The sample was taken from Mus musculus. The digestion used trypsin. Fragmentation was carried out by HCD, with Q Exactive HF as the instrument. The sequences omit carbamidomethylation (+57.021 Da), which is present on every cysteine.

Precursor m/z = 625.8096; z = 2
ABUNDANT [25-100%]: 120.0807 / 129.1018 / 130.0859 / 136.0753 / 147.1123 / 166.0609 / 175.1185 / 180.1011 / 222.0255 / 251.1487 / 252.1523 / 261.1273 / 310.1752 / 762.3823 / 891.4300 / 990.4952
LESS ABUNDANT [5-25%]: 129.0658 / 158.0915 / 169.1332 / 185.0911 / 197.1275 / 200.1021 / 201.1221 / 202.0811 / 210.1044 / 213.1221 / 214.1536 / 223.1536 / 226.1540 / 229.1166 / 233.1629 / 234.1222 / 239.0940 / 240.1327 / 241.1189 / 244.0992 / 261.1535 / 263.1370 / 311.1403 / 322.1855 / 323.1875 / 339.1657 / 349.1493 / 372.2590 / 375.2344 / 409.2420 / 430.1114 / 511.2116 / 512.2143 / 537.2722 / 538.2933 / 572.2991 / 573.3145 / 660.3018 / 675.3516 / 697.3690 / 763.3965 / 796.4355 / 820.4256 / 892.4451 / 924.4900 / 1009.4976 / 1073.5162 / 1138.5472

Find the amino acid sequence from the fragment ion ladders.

The uncharged mass of the precursor at m/z 625.8096 (2+) is 1249.605 Da.

From the C-terminus, the y series, with water plus one proton (19.018) as its origin:
y1 175.1185: +156.1007 = R
y3 375.2344: +200.1159 = maybe L/I + S, or T + V; order not shown
y4 538.2933: +163.0589 = Y
y5 675.3516: +137.0583 = H
y6 762.3823: +87.0307 = S
y7 891.4300: +129.0477 = E
y8 990.4952: +99.0652 = V
Spacing between the final y ion and MH+: 260.12 = maybe L/I + M(+15.99), or P + Y; order not shown

Result: (260.12 Da)VESHY(200.1159 Da)R, incomplete where a mass is shown.

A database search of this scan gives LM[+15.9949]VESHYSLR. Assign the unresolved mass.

260.12: LM[+15.9949], 260.119 by calculation
200.1159: SL, 200.116 by calculation
Whole peptide: calculated 1249.613 Da, measured 1249.605.

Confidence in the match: 0.99
Explained peaks: 175.1185 (y1), 375.2344 (y3), 538.2933 (y4), 675.3516 (y5), 762.3823 (y6), 891.4300 (y7), 990.4952 (y8), 261.1273 (b2), 158.0915 (y1-NH3), 197.1275 (b2-CH4SO), 136.0753 (imm(Y))